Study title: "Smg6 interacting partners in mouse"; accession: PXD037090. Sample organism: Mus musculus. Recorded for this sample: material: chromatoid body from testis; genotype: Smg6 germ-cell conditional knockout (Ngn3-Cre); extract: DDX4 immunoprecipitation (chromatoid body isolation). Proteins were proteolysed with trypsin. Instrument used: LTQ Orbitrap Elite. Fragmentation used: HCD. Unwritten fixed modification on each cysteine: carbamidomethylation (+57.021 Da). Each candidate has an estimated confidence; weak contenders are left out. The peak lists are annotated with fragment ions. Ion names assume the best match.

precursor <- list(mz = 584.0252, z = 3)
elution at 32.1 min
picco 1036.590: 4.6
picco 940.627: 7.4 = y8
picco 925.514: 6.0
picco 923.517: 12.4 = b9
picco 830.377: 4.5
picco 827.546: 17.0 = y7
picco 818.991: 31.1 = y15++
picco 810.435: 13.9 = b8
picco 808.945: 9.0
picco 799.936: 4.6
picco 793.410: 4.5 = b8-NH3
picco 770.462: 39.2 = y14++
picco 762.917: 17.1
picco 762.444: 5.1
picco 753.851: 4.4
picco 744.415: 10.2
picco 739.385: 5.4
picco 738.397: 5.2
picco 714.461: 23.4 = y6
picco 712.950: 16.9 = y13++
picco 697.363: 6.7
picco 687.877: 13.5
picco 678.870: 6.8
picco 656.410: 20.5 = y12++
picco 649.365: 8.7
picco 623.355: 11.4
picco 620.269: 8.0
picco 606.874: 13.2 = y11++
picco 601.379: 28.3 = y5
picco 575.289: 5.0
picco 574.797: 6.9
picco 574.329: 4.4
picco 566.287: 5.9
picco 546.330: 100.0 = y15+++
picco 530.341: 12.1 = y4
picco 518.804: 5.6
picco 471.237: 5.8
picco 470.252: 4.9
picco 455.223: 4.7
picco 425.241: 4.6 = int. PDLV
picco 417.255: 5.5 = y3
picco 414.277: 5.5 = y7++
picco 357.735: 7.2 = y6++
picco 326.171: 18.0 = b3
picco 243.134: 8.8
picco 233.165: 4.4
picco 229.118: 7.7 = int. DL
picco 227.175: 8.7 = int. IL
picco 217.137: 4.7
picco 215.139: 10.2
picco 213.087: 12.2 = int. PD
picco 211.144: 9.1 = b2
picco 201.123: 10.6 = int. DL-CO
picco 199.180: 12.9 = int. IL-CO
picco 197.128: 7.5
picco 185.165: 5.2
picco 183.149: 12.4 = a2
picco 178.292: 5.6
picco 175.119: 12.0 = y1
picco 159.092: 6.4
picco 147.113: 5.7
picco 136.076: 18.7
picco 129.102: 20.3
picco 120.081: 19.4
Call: LPDLVNSAILLALNKR, 0.99
Mods: none; Molecular formula: C79H140N22O22; Calculated mass: 1749.0513 Da; Intensity explained: 62%; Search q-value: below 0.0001; Protein: Nuclear pore complex protein Nup133 (Nup133, Q8R0G9); Location: 659-674; Protein's organism: Mus musculus; Measured neutral mass: 1749.054 Da; Stretches of unproven order: N6-A8, N14-K15